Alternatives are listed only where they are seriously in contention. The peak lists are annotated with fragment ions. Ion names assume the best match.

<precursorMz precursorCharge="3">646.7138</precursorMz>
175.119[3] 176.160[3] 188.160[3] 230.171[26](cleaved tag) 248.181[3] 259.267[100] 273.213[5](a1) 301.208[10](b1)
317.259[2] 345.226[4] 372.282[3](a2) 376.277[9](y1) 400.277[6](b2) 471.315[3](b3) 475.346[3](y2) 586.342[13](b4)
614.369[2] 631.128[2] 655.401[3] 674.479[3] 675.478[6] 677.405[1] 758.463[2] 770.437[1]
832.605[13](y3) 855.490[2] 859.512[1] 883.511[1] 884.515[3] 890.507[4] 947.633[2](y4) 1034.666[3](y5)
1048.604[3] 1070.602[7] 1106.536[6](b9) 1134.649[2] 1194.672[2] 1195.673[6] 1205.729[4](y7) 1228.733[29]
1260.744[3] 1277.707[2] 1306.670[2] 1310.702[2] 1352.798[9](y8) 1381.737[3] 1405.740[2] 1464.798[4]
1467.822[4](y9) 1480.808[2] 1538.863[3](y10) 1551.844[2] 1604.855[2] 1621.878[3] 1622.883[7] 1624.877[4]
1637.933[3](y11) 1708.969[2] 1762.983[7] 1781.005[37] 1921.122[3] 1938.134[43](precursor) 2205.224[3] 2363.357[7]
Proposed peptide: (tmt)-AVADFGNSDK(tmt)VK(tmt)
Certainty: firm
Mods: a TMT 6/10/11-plex tag on the N-terminus, a TMT 6/10/11-plex tag on K10 and a TMT 6/10/11-plex tag on K12; Elemental formula: C78[13C]12H147N18[15N]3O25; Calculated mass: 1937.1191 Da; Share of listed intensity explained: 36%; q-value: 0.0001; Organism: Bacillus subtilis; Precursor neutral mass: 1937.120 Da

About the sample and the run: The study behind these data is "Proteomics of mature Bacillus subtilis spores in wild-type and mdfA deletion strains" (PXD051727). Sample origin: Bacillus subtilis PY79. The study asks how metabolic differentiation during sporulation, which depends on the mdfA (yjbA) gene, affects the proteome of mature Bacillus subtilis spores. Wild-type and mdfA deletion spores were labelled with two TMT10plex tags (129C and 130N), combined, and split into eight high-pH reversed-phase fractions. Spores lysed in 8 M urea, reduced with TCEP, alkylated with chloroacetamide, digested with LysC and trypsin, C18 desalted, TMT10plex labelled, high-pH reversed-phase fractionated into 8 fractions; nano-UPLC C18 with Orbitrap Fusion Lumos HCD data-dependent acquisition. Sample conditions: strain: PY79; material: mature spores; extract: high pH reversed-phase peptide fraction; fraction: 5. Enzyme used for proteolysis: trypsin.